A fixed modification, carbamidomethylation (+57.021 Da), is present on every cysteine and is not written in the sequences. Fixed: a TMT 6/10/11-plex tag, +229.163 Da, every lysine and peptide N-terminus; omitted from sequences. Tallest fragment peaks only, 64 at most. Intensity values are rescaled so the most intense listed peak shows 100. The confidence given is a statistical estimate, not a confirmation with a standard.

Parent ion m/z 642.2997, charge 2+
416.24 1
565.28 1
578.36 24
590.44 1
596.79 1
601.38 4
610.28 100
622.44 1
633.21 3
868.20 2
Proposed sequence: no peptide assigned
Precursor neutral mass: 1282.585 Da

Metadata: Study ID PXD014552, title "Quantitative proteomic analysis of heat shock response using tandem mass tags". Species sampled: Saccharomyces cerevisiae. Sample details: run type: fraction series; method: TMT 2-plex, multinotch SPS-MS3, Orbitrap Fusion; fraction: fraction 14. Fragment m/z values are accurate only to about 0.5.